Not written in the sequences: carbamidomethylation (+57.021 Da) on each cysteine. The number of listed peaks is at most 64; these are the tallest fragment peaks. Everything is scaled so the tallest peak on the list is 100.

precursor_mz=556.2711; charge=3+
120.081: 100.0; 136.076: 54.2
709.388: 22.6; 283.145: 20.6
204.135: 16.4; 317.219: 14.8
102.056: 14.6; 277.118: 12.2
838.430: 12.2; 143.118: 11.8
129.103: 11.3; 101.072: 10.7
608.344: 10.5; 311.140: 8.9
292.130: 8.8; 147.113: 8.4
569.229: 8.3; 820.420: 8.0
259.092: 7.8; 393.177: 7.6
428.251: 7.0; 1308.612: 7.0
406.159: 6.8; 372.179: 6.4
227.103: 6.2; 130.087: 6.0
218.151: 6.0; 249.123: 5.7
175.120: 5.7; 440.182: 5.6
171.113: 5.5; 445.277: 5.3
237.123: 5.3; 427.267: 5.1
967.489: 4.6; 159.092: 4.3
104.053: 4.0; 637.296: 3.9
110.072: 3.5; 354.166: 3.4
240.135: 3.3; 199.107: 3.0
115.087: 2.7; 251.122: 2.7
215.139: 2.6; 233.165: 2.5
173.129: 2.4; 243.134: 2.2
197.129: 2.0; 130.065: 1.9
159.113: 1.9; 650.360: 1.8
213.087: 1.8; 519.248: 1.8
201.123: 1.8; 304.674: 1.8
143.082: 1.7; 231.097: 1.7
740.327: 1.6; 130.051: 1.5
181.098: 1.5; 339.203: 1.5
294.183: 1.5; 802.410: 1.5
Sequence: YFEELFETYQIGK [confident]
Molecular formula: C80H111N15O24
Calculated mass: 1665.7926 Da
Error: -0.7 ppm
Matched intensity: 85%
Backbone bonds with an ion: 10 of 12
Precursor neutral mass: 1665.791 Da
Residues whose order the peaks leave open: Y1-F2, L5-F6
Peak annotations:
ion	m/z
imm(Q)	101.07
imm(E)	102.06
imm(F)	120.08
y1-H2O+	129.10
y1-NH3+	130.09
imm(Y)	136.08
internal IG-CO	143.12
y1+	147.11
y3++	159.11
internal IG	171.11
y2+	204.14
internal ET-H2O	213.09
internal EL-CO	215.14
internal ET	231.10
internal EL	243.13
internal FE-CO	249.12
internal EE	259.09
internal FE	277.12
a2+	283.15
internal YQ	292.13
y5++	304.67
b2+	311.14
y3+	317.22
internal EEL-H2O	354.17
internal EEL	372.18
internal TYQ	393.18
internal FEE	406.16
y4-H2O+	427.27
y4-NH3+	428.25
b3+	440.18
y4+	445.28
internal FEEL	519.25
b4+	569.23
y5+	608.34
y6+	709.39
y7-H2O+	820.42
y7+	838.43
y8-H2O+	967.49

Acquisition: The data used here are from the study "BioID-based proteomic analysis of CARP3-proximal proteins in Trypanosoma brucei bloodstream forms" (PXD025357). The sample originates from Trypanosoma brucei. Conditions of this sample: material: cells; time: bloodstream form. Digested with trypsin. Mass spectrometer: Q Exactive. Fragment peaks have been charge-reduced to 1+ wherever their charge could be determined.